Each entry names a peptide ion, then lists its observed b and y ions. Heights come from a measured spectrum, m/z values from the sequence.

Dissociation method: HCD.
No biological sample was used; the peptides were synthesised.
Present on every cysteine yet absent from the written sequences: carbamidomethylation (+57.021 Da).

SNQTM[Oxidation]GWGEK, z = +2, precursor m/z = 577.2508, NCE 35
147.113 0.58 y1+; 202.082 0.57 b2+; 276.155 0.17 y2+; 330.141 0.13 b3+; 333.177 1.00 y3+; 412.684 0.02 y7++;
431.188 0.09 b4+; 519.256 0.23 y4+; 576.278 0.76 y5+; 723.313 0.32 y6+; 824.361 0.53 y7+; 952.419 0.12 y8+

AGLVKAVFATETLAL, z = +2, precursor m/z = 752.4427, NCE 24
132.102 0.04 y1+; 203.139 0.25 y2+; 242.150 0.07 b3+; 316.223 0.09 y3+; 341.218 0.09 b4+; 417.271 0.05 y4+;
469.313 0.04 b5+; 479.790 0.09 b10++; 540.350 0.07 b6+; 544.311 0.29 b11++; 546.313 0.04 y5+; 594.835 1.00 b12++;
639.419 0.30 b7+; 647.361 0.04 y6+; 651.377 0.23 b13++; 686.895 0.27 b14++; 718.398 0.02 y7+; 786.487 0.12 b8+;
857.524 0.16 b9+; 865.467 0.04 y8+; 958.572 0.09 b10+; 1087.615 0.09 b11+; 1188.662 0.20 b12+; 1301.746 0.05 b13+

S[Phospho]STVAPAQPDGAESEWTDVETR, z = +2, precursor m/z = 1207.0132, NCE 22
175.119 0.02 y1+; 276.167 0.04 y2+; 405.209 0.06 y3+; 455.154 0.05 b4+; 504.278 0.03 y4+; 526.191 0.17 b5+;
694.281 0.02 b7+; 720.352 0.06 y6+; 822.339 0.19 b8+; 906.432 0.05 y7+; 944.421 1.00 y17++; 979.940 0.66 y18++;
1029.474 0.07 y19++; 1079.998 0.03 y20++; 1122.506 0.06 y9+; 1162.478 0.03 b12+; 1251.549 0.02 y10+; 1291.520 0.03 b13+;
1379.607 0.04 y12+; 1591.687 0.22 y14+; 1719.746 0.03 y15+; 1887.836 0.03 y17+

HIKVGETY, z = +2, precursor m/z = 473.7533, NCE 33
182.081 1.00 y1+; 251.150 0.73 b2+; 268.171 0.08 b5++; 283.129 0.58 y2+; 332.692 0.12 b6++; 379.245 0.08 b3+;
383.216 0.37 b7++; 478.314 0.09 b4+; 535.335 0.08 b5+; 568.261 0.06 y5+; 664.378 0.25 b6+; 696.356 0.48 y6+;
765.425 0.14 b7+; 809.440 0.32 y7+

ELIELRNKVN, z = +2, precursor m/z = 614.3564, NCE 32
243.134 0.72 b2+; 356.218 0.10 b3+; 372.230 0.07 y6++; 436.751 0.19 y7++; 485.261 0.09 b4+; 493.293 0.34 y8++;
549.835 0.13 y9++; 630.368 0.47 y5+; 743.452 0.67 y6+; 872.495 1.00 y7+; 985.579 0.54 y8+

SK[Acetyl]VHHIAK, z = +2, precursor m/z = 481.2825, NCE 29
147.113 0.63 y1+; 218.150 0.61 y2+; 258.145 1.00 b2+; 316.169 0.12 b5++; 331.234 0.21 y3+; 352.714 0.08 y6++;
357.213 0.25 b3+; 372.711 0.20 b6++; 408.230 0.21 b7++; 437.767 0.23 y7++; 468.293 0.51 y4+; 494.272 0.31 b4+;
605.352 0.66 y5+; 631.331 0.69 b5+; 704.420 0.82 y6+; 744.415 0.48 b6+; 815.452 0.57 b7+

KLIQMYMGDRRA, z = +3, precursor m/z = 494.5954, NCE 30
201.632 0.10 y3++; 242.186 0.04 b2+; 355.270 0.02 b3+; 402.257 0.10 y3+; 434.708 0.02 y7++; 483.251 0.02 b8++;
500.229 0.09 y8++; 564.258 0.30 y9++; 614.369 0.01 b5+; 620.800 1.00 y10++; 677.342 0.85 y11++

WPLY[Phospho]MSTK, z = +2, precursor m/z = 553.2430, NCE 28
147.113 0.06 y1+; 248.160 0.03 y2+; 284.139 0.05 b2+; 335.193 0.04 y3+; 397.223 0.02 b3+; 460.203 0.65 y7++;
466.233 0.06 y4+; 709.263 0.31 y5+; 822.347 0.32 y6+; 919.399 1.00 y7+; 959.373 0.02 b7+

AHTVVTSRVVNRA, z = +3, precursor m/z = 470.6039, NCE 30
209.103 0.40 b2+; 310.151 0.05 b3+; 401.238 0.01 y7++; 451.762 0.02 y8++; 459.267 0.05 y4+; 501.296 0.08 y9++;
550.830 0.25 y10++; 558.336 0.02 y5+; 601.354 1.00 y11++; 669.884 0.01 y12++